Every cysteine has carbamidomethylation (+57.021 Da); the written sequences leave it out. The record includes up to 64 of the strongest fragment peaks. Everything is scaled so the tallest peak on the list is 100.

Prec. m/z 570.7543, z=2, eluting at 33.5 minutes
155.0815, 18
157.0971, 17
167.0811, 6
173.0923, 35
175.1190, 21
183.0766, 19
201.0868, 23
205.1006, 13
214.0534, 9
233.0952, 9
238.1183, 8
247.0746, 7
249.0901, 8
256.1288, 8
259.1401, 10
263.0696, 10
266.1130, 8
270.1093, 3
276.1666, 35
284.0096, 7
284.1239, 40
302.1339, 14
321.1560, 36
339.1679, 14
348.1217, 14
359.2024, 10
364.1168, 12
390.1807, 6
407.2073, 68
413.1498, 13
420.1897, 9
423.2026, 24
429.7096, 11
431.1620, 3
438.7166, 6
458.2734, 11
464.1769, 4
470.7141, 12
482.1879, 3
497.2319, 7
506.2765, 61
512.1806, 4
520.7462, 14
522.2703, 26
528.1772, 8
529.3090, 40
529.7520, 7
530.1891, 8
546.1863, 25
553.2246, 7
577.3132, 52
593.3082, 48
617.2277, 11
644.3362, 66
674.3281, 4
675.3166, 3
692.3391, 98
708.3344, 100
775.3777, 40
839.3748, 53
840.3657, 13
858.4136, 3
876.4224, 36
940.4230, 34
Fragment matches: 692.3391 = y6; 407.2073 = y3; 506.2765 = y4; 839.3748 = y7; 577.3132 = y5; 775.3777 = y7-CH4SO; 284.1239 = b3-H2O; 876.4224 = y8-CH4SO; 173.0923 = a2; 276.1666 = y2; 940.4230 = y8; 546.1863 = b5-H2O; 201.0868 = b2; 175.1190 = y1; 183.0766 = b2-H2O; 302.1339 = b3; 205.1006 = int. MT-CO; 364.1168 = int. TM(ox)D; 470.7141 = y8^2; 617.2277 = b6-H2O; 259.1401 = y2-NH3; 263.0696 = int. M(ox)D; 420.1897 = y7^2; 233.0952 = int. MT; 249.0901 = int. TM(ox); 497.2319 = y9-H2O^2; 438.7166 = y8-CH4SO^2; 390.1807 = y3-NH3; 674.3281 = y6-H2O; 431.1620 = b4-H2O; 675.3166 = y6-NH3
Call: EATM(ox)DAVMTR 0.99
Calculated mass: 1139.4951 Da; Precursor error: -0.9 ppm; Matched intensity: 58%; Protein: Cilia- and flagella-associated protein 45 (CFAP45, Q9UL16); Organism: Homo sapiens

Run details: Taxonomy: Homo sapiens. Peptides were produced with trypsin as the protease. Fragmentation used: HCD.